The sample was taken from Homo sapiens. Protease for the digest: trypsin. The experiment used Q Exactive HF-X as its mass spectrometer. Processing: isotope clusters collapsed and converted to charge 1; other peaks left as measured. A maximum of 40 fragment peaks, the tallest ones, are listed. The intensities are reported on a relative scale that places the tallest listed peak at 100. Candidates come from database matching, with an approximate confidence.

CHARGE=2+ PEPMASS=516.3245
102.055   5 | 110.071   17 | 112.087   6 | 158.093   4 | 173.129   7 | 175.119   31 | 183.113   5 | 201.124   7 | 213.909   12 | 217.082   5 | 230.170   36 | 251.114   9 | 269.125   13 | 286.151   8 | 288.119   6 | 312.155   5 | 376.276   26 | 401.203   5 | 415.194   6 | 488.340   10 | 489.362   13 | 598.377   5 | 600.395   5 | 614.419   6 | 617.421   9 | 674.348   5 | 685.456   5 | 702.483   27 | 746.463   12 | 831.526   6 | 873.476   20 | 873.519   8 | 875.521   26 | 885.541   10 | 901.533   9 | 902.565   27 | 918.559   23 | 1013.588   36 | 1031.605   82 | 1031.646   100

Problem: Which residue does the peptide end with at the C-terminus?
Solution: R = arginine.

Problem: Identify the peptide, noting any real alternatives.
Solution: ISEAVK[TMT6plex]R
P(correct): 99%
Not ruled out: none

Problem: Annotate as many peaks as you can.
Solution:
mz,ion
175.119,y1
702.483,y4
831.526,y5
918.559,y6
201.124,b2
401.203,b4
158.093,y1-NH3
614.419,y3-NH3
685.456,y4-NH3
901.533,y6-NH3
183.113,b2-H2O
312.155,b3-H2O
173.129,a2
1031.646,precursor
288.119,int SEA
102.055,imm E
112.087,imm R-NH3
230.170,tag ion

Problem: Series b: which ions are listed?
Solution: b2 and b4.

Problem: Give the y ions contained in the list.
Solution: y1, y4, y5 and y6.